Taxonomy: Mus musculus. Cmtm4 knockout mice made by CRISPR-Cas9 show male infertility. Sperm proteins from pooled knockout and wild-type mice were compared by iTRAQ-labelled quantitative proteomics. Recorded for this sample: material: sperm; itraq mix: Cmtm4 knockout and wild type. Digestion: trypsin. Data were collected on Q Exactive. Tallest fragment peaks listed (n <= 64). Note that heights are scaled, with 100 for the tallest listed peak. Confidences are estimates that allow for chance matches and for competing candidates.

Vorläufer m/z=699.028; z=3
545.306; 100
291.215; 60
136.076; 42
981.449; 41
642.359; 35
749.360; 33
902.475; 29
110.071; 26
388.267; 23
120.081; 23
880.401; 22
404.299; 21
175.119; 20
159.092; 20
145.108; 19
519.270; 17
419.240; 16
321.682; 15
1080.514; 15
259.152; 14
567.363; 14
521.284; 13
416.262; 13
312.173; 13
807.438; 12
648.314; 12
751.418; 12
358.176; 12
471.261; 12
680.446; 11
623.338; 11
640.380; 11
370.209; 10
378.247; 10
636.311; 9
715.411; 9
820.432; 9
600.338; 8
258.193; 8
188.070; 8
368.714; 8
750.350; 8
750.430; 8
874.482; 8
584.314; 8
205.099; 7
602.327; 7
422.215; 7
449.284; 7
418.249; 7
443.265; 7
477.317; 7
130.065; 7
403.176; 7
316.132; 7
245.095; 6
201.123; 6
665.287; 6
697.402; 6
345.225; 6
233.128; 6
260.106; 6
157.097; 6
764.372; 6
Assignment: (+144.10)-ISAEPPYLVTMTEVNMR
How sure: 0.99
Could also be: nothing close
Modified residues: an iTRAQ 4-plex tag on the N-terminus
Formula: C89[13C]3H151N22[15N]O28S2
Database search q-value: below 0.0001
Observed mass: 2094.062 Da
Assigned peaks: 136.08 (immonium Y), 145.11 (cleaved tag), 175.12 (y1+), 201.12 (int(VT)), 258.19 (b1+), 345.23 (b2+), 358.18 (int(PPY)), 388.27 (a3+), 403.18 (y3-NH3+), 416.26 (b3+), 471.26 (int(PPYL)), 519.27 (y4+), 545.31 (b4+), 642.36 (b5+), 648.31 (y5+), 749.36 (y6+), 874.48 (a7+), 880.40 (y7+), 902.48 (b7+), 981.45 (y8+), 1080.51 (y9+)